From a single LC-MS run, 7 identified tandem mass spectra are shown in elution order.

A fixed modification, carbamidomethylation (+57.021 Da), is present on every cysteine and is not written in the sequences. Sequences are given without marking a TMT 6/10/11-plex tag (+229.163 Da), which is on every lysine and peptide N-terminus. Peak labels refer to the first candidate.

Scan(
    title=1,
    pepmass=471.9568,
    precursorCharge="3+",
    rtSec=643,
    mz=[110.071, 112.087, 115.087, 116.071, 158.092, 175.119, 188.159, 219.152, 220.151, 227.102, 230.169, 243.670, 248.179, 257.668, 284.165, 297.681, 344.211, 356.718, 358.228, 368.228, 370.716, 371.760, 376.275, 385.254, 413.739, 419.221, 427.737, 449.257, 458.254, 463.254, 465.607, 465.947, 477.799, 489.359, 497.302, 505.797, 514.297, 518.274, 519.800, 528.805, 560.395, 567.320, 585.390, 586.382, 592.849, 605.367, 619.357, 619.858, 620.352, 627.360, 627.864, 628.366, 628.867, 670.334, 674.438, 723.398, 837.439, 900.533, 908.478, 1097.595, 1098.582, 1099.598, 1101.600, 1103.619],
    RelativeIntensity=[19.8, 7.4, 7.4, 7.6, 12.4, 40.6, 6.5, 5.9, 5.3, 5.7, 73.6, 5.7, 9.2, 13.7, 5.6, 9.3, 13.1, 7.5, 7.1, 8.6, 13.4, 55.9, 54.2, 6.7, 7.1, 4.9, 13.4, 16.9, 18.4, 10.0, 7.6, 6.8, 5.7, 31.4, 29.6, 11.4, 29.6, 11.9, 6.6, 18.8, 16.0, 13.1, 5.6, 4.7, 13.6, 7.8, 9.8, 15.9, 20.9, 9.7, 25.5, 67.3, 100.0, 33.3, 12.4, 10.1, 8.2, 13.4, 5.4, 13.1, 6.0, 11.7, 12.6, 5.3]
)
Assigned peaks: 175.119 -> y(1); 385.254 -> y(3); 371.760 -> y(4)++; 477.799 -> y(6)++; 344.211 -> b(1); 458.254 -> b(2); 670.334 -> b(4); 514.297 -> b(5)++; 158.092 -> y(1)-NH3; 368.228 -> y(3)-NH3; 465.607 -> p-NH3+++; 112.087 -> immonium R-NH3; 230.169 -> cleaved tag
Match: NNPDKPLR at M+2
Confidence in the match: 0.95
Elemental formula: C56[13C]8H108N16[15N]2O17; Explained intensity: 29%; Backbone bonds with an ion: 5 of 7; Protein match: WD repeat-containing protein 1 (WDR1, O93277); Precursor neutral mass: 1412.849 Da (M+2 peak)

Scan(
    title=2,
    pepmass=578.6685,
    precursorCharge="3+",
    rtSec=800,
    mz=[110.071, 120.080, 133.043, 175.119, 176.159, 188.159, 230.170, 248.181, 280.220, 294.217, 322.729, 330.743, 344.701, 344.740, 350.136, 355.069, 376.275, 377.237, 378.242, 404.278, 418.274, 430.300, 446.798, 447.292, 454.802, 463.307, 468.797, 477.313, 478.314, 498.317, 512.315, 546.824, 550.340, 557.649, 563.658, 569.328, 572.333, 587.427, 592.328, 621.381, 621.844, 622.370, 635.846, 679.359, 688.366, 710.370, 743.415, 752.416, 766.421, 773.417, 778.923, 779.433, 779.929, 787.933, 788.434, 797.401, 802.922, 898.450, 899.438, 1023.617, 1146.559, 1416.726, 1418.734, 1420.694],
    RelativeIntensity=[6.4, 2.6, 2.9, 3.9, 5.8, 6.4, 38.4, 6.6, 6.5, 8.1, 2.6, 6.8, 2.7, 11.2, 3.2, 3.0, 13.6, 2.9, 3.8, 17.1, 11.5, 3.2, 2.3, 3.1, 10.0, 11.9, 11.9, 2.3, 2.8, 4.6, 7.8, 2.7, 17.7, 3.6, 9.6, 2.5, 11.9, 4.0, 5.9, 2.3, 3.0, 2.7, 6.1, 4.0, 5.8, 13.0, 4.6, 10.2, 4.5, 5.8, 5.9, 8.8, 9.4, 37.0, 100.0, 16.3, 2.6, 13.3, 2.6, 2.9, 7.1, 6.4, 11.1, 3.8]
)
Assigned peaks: 376.275 -> y(1); 463.307 -> y(2); 550.340 -> y(3); 710.370 -> y(4); 797.401 -> y(5); 898.450 -> y(6); 1146.559 -> y(8); 587.427 -> b(1); 294.217 -> b(1)++; 344.740 -> b(2)++; 418.274 -> b(3)++; 468.797 -> b(4)++; 1023.617 -> b(5); 512.315 -> b(5)++; 592.328 -> b(6)++; 635.846 -> b(7)++; 679.359 -> b(8)++; 572.333 -> p-H2O+++; 120.080 -> immonium F; 133.043 -> immonium C(cam); 230.170 -> cleaved tag
Match: KTFTSCSSK at M+1
Confidence in the match: 0.99
Elemental formula: C67[13C]12H132N15[15N]3O22S; Explained intensity: 39%; Backbone bonds with an ion: 8 of 8; Precursor neutral mass: 1732.984 Da (M+1 peak)

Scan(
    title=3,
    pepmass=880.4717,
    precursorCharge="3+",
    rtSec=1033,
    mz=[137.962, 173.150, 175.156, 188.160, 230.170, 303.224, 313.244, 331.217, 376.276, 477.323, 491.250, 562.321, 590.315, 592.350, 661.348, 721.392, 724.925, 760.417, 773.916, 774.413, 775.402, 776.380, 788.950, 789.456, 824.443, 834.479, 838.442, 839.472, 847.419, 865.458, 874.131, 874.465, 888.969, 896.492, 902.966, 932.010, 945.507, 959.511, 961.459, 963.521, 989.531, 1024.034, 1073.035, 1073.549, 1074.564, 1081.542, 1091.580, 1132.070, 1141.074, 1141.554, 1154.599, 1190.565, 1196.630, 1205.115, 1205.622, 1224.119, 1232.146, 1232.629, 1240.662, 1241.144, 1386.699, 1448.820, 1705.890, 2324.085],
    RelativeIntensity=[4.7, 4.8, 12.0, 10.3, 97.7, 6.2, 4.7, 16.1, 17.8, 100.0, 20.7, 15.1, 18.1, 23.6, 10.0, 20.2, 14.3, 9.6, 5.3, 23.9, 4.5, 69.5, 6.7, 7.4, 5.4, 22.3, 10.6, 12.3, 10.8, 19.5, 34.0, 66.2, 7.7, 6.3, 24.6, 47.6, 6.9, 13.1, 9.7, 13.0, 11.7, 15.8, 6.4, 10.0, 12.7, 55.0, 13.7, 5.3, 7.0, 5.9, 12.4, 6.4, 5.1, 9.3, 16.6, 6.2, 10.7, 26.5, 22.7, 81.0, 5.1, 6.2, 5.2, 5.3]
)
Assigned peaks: 376.276 -> y(1); 477.323 -> y(2); 592.350 -> y(3); 721.392 -> y(4); 834.479 -> y(5); 963.521 -> y(6); 1091.580 -> y(7); 1448.820 -> y(8); 724.925 -> y(8)++; 788.950 -> y(9)++; 839.472 -> y(10)++; 896.492 -> y(11)++; 932.010 -> y(12)++; 989.531 -> y(13)++; 1074.564 -> y(15)++; 1154.599 -> y(16)++; 331.217 -> b(1); 491.250 -> b(2); 590.315 -> b(3); 661.348 -> b(4); 776.380 -> b(5); 847.419 -> b(6); 961.459 -> b(7); 1190.565 -> b(9); 774.413 -> b(10)++; 838.442 -> b(11)++; 902.966 -> b(12)++; 959.511 -> b(13)++; 1024.034 -> b(14)++; 1081.542 -> b(15)++; 1132.070 -> b(16)++; 945.507 -> y(6)-H2O; 1073.549 -> y(7)-H2O; 1073.035 -> b(15)-NH3++; 303.224 -> a(1); 562.321 -> a(3); 874.131 -> p-H2O+++; 874.465 -> p-NH3+++; 230.170 -> cleaved tag; 789.456 -> y(9)++ 13C
Match: TCVADANTQKQELEDTK at M+1
Confidence in the match: 0.99
Elemental formula: C102[13C]12H191N26[15N]3O39S; Explained intensity: 75%; Backbone bonds with an ion: 16 of 16; Precursor neutral mass: 2638.393 Da (M+1 peak)

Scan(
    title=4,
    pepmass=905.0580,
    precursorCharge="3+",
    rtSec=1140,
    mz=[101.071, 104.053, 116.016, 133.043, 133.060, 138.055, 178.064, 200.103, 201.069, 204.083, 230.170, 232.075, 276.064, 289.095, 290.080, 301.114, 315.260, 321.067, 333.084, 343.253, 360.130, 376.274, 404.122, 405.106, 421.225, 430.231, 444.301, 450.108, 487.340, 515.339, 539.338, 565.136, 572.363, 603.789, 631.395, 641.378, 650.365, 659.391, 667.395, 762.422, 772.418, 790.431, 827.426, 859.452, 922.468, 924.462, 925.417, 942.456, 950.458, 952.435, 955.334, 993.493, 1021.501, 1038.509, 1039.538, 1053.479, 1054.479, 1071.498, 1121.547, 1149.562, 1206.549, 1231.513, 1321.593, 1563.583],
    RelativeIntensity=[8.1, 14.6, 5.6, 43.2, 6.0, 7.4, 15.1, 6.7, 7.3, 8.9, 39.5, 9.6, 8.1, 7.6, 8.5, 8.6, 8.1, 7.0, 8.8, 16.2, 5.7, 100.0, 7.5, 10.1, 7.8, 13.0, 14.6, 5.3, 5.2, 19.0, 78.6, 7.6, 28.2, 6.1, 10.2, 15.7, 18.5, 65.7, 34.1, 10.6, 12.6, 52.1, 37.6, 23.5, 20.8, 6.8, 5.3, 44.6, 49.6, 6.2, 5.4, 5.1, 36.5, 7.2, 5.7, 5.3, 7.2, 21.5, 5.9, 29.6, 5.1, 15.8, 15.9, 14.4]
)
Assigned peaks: 376.274 -> y(1); 539.338 -> y(2); 667.395 -> y(3); 827.426 -> y(4); 942.456 -> y(5); 1071.498 -> y(6); 1231.513 -> y(7); 1563.583 -> y(10); 343.253 -> b(1); 444.301 -> b(2); 515.339 -> b(3); 572.363 -> b(4); 659.391 -> b(5); 790.431 -> b(6); 950.458 -> b(7); 1021.501 -> b(8); 1149.562 -> b(9); 1321.593 -> b(11); 650.365 -> y(3)-NH3; 925.417 -> y(5)-NH3; 1053.479 -> y(6)-H2O; 1054.479 -> y(6)-NH3; 641.378 -> b(5)-H2O; 772.418 -> b(6)-H2O; 315.260 -> a(1); 487.340 -> a(3); 631.395 -> a(5); 922.468 -> a(7); 200.103 -> int. AQ; 232.075 -> int. CA; 276.064 -> int. DC; 289.095 -> int. CQ; 290.080 -> int. CE; 301.114 -> int. QGD; 321.067 -> int. CC; 333.084 -> int. GDC; 360.130 -> int. CAQ; 404.122 -> int. DCQ; 405.106 -> int. CED; 450.108 -> int. CCE; 565.136 -> int. DCCE; 101.071 -> immonium Q; 104.053 -> immonium M; 133.043 -> immonium C(cam); 230.170 -> cleaved tag
Match: LTAGSMCAQGDCCEDCQYK at M+1
Confidence in the match: 0.99
Elemental formula: C102[13C]8H176N28[15N]2O39S5; Explained intensity: 86%; Backbone bonds with an ion: 17 of 18; Protein match: ADAM like decysin 1 (ADAMDEC1, A0A8V0ZFU0); Precursor neutral mass: 2712.152 Da (M+1 peak)

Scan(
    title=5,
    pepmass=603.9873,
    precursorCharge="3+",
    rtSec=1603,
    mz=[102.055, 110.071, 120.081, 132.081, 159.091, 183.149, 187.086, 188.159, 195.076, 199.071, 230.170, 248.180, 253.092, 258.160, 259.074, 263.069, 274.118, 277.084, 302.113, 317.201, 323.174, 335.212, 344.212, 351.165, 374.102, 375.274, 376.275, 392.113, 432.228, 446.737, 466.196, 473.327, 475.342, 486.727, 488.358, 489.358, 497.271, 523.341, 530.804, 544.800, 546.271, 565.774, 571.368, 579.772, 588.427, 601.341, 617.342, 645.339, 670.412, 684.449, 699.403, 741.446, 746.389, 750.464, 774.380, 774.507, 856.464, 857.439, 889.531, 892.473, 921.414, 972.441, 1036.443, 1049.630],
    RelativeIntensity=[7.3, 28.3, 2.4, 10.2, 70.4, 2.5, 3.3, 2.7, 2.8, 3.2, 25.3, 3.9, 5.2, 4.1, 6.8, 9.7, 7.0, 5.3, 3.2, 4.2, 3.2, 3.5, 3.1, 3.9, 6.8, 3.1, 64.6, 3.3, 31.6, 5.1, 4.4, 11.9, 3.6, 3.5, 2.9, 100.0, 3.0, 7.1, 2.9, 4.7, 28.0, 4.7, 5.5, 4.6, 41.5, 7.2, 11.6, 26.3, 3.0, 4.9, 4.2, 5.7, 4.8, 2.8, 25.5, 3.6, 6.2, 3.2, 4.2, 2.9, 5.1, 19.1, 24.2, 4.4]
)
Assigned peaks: 376.275 -> y(1); 489.358 -> y(2); 588.427 -> y(3); 774.507 -> y(4); 889.531 -> y(5); 317.201 -> b(1); 432.228 -> b(2); 546.271 -> b(3); 645.339 -> b(4); 774.380 -> b(5); 921.414 -> b(6); 1036.443 -> b(7); 972.441 -> b(7)-CH4SO; 617.342 -> a(4); 746.389 -> a(5); 259.074 -> int. EM[+15.9949]-H2O; 263.069 -> int. M[+15.9949]D; 274.118 -> int. DW-CO; 277.084 -> int. EM[+15.9949]; 302.113 -> int. DW; 374.102 -> int. EM[+15.9949]D-H2O; 392.113 -> int. EM[+15.9949]D; 102.055 -> immonium E; 159.091 -> immonium W; 230.170 -> cleaved tag
Match: SN[+0.9840]NVEM[+15.9949]DWVLK
Confidence in the match: 0.98
Elemental formula: C74[13C]8H130N16[15N]2O25S; Explained intensity: 74%; Backbone bonds with an ion: 10 of 10; Precursor neutral mass: 1808.940 Da

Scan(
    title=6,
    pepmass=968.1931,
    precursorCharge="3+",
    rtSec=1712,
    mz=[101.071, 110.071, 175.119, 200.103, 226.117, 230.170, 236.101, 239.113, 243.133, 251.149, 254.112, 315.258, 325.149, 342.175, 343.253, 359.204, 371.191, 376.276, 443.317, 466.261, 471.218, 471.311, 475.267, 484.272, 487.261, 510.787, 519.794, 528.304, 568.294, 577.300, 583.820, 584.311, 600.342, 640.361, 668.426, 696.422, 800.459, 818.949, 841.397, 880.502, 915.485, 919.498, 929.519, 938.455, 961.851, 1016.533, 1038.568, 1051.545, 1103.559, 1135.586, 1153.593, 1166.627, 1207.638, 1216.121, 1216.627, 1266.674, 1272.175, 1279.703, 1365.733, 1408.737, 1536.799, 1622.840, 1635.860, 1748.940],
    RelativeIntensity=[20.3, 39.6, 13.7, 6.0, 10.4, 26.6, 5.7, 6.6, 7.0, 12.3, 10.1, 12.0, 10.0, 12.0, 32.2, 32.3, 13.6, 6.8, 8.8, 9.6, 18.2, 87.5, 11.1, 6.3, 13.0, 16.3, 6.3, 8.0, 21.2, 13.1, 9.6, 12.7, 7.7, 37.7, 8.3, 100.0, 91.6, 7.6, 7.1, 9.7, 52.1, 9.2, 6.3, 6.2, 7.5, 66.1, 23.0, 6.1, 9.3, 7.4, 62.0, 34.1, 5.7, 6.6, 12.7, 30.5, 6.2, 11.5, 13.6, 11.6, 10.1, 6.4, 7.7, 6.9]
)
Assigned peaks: 175.119 -> y(1); 359.204 -> y(3); 487.261 -> y(4); 600.342 -> y(5); 800.459 -> y(7); 915.485 -> y(8); 1016.533 -> y(9); 1153.593 -> y(10); 577.300 -> y(10)++; 1266.674 -> y(11); 1365.733 -> y(12); 1622.840 -> y(14); 1103.559 -> y(20)++; 1216.121 -> y(22)++; 343.253 -> b(1); 471.311 -> b(2); 696.422 -> b(4); 880.502 -> b(6); 1038.568 -> b(8); 1166.627 -> b(9); 1279.703 -> b(10); 1408.737 -> b(11); 1536.799 -> b(12); 1635.860 -> b(13); 1748.940 -> b(14); 1051.545 -> b(17)++; 1272.175 -> b(21)++; 342.175 -> y(3)-NH3; 1135.586 -> y(10)-H2O; 568.294 -> y(10)-H2O++; 1207.638 -> y(22)-NH3++; 315.258 -> a(1); 443.317 -> a(2); 668.426 -> a(4); 961.851 -> p-H2O+++; 200.103 -> int. AQ; 226.117 -> int. QP; 239.113 -> int. HT; 243.133 -> int. LE; 251.149 -> int. LH; 371.191 -> int. QLE; 471.218 -> int. PSSAQ; 101.071 -> immonium Q; 110.071 -> immonium H; 230.170 -> cleaved tag; 1216.627 -> y(22)++ 13C
Match: LQPQPSSAQLEQVLHTN[+0.9840]SLLQPSR at M+1
Confidence in the match: 0.90
Elemental formula: C123[13C]4H210N35[15N]O41; Explained intensity: 85%; Backbone bonds with an ion: 18 of 23; Protein match: Extended synaptotagmin-1 (ESYT1, A0A8V1A0A0); Precursor neutral mass: 2901.557 Da (M+1 peak)

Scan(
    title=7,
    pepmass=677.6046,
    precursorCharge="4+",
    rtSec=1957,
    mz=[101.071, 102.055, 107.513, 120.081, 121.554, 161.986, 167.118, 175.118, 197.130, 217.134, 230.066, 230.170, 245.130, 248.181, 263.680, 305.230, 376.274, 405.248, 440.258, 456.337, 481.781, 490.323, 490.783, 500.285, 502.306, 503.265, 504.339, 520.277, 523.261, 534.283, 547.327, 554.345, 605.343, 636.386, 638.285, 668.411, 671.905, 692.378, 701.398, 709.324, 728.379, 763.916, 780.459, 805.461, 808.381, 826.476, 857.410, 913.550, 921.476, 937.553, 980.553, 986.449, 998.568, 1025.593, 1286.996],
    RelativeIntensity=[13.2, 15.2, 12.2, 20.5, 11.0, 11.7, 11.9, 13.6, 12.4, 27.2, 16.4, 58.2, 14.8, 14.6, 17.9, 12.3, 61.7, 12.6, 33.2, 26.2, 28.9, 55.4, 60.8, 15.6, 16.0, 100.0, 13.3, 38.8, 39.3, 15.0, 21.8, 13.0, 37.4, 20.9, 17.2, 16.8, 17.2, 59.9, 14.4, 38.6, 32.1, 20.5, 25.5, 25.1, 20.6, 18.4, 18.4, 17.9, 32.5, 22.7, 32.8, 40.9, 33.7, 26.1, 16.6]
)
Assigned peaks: 175.118 -> y(1); 523.261 -> y(4); 638.285 -> y(5); 709.324 -> y(6); 808.381 -> y(7); 921.476 -> y(8); 763.916 -> y(14)++; 503.265 -> b(3); 728.379 -> b(5); 857.410 -> b(6); 986.449 -> b(7); 405.248 -> int. PPPL; 101.071 -> immonium Q; 102.055 -> immonium E; 120.081 -> immonium F; 230.170 -> cleaved tag
Match: GSEPQEEPPPPLQAVLVADSFNR at M+1
Confidence in the match: 0.99
Elemental formula: C117[13C]4H189N30[15N]O39; Explained intensity: 34%; Backbone bonds with an ion: 11 of 22; Protein match: Translation initiation factor eIF2B subunit epsilon (EIF2B5, A0A8V0ZAC0); Precursor neutral mass: 2706.389 Da (M+1 peak)

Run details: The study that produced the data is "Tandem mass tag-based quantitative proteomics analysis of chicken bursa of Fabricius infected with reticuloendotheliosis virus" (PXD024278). The biological source of the sample is Gallus gallus. Recorded for this sample: strain: specific-pathogen-free chicken; material: bursa of Fabricius; fraction: 5. Digestion protease: trypsin. Instrument and fragmentation method: Q Exactive Plus, HCD.